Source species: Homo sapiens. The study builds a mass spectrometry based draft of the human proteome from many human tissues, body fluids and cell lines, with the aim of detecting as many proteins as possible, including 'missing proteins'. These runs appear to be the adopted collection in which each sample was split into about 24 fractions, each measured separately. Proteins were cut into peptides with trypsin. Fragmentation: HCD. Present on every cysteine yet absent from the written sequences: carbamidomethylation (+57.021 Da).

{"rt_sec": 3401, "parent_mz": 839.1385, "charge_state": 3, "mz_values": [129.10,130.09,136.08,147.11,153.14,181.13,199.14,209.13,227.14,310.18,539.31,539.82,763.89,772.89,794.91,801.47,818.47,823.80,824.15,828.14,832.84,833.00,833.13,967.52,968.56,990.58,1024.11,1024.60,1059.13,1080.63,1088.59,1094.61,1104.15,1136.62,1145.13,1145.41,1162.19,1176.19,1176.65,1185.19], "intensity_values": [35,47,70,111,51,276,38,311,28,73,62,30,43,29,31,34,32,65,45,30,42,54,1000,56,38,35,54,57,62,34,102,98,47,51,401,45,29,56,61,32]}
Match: [Acetyl]-ALIEILATRTNAEIRAINEAYK (very likely)
Modifications: acetylation on the N-terminus
Chemical formula: C111H187N31O35
Calculated monoisotopic mass: 2514.3806 Da
Share of listed intensity explained: 65%
Measured neutral mass: 2514.394 Da
Order taken from the database: A1-L2, E4-I5, L6-E13, I14-A20
Peaks accounted for:
mz,ion
129.10,y1-H2O
130.09,y1-NH3
136.08,Imm-Y
147.11,y1
199.14,a2
209.13,b2-H2O
227.14,b2
310.18,y2
539.31,y9++
833.13,precursor-H2O+++
967.52,y17++
1088.59,y19++
1094.61,b20-H2O++
1136.62,y20-NH3++
1145.13,y20++